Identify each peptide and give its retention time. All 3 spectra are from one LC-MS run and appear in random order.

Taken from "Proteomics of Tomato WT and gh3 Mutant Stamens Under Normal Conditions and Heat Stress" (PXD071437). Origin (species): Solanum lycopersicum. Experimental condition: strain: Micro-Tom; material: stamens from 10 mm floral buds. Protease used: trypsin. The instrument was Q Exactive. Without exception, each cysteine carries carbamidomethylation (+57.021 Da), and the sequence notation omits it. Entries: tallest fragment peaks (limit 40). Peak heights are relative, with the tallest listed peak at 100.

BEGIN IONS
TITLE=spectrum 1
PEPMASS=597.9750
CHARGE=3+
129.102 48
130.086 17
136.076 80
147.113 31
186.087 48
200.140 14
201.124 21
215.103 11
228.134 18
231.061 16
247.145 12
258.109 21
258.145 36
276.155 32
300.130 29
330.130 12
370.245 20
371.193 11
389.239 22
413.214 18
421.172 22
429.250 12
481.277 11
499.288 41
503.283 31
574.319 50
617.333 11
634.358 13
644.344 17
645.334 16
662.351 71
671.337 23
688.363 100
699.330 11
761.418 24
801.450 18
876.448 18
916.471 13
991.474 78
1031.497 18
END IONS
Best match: KLQEYVDDLNANIEK
Assignment confidence: 0.99
Matched peaks: 129.102 y1-H2O | 130.086 y1-NH3 | 136.076 imm. Y | 147.113 y1 | 186.087 internal NA | 200.140 internal LN-CO | 215.103 internal VD | 228.134 internal LN | 231.061 internal DD | 258.109 internal QE | 258.145 y2-H2O | 276.155 y2 | 300.130 internal NAN | 330.130 internal VDD | 370.245 b3 | 371.193 internal LQE | 389.239 y3 | 413.214 internal LNAN | 421.172 internal QEY | 481.277 b4-H2O | 499.288 b4 | 503.283 y4 | 574.319 y5 | 634.358 a5 | 644.344 b5-H2O | 662.351 b5 | 671.337 y6-NH3 | 688.363 y6 | 761.418 b6 | 801.450 y7 | 876.448 b7 | 916.471 y8 | 991.474 b8 | 1031.497 y9
tR = 60.2 min

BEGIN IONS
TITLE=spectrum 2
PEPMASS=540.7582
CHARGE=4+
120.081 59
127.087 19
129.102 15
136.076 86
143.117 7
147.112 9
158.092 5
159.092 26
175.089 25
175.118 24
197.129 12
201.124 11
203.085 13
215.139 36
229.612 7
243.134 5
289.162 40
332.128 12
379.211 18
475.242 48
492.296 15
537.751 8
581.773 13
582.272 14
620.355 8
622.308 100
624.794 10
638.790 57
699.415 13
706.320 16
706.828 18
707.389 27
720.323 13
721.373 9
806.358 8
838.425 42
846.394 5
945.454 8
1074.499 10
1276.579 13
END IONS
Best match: AMEVTHHLGGENYVFWGGR
Assignment confidence: 0.99
Matched peaks: 120.081 imm. F | 136.076 imm. Y | 158.092 y1-NH3 | 159.092 imm. W | 175.089 a2 | 175.118 y1 | 201.124 internal VT | 203.085 b2 | 229.612 y4-NH3++ | 289.162 y3 | 332.128 b3 | 475.242 y4 | 581.773 b11++ | 582.272 b11++ 13C | 622.308 y5 | 638.790 b12++ | 720.323 b13++ | 721.373 y6 | 806.358 b7 | 1276.579 b12
tR = 66.6 min

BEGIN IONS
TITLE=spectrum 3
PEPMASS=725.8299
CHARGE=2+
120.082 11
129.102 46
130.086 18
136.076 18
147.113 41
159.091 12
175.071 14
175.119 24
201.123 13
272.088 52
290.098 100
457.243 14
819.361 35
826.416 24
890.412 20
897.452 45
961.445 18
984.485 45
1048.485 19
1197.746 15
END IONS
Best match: SSDLSAASQM(+15.99)FYK
Assignment confidence: 0.99
Matched peaks: 120.082 imm. F | 129.102 y1-H2O | 130.086 y1-NH3 | 136.076 imm. Y | 147.113 y1 | 175.071 b2 | 201.123 internal LS | 272.088 b3-H2O | 290.098 b3 | 457.243 y3 | 819.361 y6 | 890.412 y7 | 897.452 y8-CH4SO | 961.445 y8 | 984.485 y9-CH4SO | 1048.485 y9
tR = 52.8 min